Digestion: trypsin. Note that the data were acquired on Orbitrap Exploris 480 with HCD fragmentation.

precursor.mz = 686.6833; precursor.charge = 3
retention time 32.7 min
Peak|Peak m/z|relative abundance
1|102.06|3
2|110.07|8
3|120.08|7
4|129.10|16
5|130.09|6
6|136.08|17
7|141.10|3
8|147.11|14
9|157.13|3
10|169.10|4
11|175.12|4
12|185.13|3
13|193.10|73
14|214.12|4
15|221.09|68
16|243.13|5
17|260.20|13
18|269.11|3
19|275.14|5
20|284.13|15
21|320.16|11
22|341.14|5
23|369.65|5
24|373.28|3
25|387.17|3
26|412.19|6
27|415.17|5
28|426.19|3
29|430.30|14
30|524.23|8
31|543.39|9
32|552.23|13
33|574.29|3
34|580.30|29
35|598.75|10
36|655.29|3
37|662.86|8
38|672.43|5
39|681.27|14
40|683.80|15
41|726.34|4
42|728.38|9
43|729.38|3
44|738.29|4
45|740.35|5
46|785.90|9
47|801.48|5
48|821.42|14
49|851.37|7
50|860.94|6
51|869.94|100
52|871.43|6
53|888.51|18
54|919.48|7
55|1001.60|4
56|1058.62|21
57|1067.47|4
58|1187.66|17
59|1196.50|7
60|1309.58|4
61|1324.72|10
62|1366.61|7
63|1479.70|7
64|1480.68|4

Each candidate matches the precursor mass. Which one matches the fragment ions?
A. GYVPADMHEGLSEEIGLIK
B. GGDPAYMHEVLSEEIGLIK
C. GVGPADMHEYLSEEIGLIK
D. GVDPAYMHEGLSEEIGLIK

GYVPADMHEGLSEEIGLIK, listed as A. Count the b and y ions that match: 20 for A, 10 for B, 10 for C and 14 for D.

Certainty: 0.99
Fragment annotation: [(147.11, "y1 +K"), (260.20, "y2 +I"), (373.28, "y3 +L"), (430.30, "y4 +G"), (543.39, "y5 +I"), (672.43, "y6 +E"), (801.48, "y7 +E"), (888.51, "y8 +S"), (1001.60, "y9 +L"), (1058.62, "y10 +G"), (1187.66, "y11 +E"), (1324.72, "y12 +H"), (662.86, "y12(2+)"), (728.38, "y13(2+) +M"), (785.90, "y14(2+) +D"), (821.42, "y15(2+) +A"), (869.94, "y16(2+) +P"), (580.30, "y16(3+)"), (919.48, "y17(2+) +V"), (221.09, "b2 +GY"), (320.16, "b3 +V"), (129.10, "y1-18"), (130.09, "y1-17"), (860.94, "y16-18(2+)"), (193.10, "a2"), (141.10, "PA-28 internal"), (169.10, "PA internal"), (243.13, "EI internal"), (269.11, "MH internal"), (284.13, "PAD internal"), (415.17, "PADM internal"), (552.23, "PADMH internal"), (681.27, "PADMHE internal"), (102.06, "imm. E"), (110.07, "imm. H"), (136.08, "imm. Y")]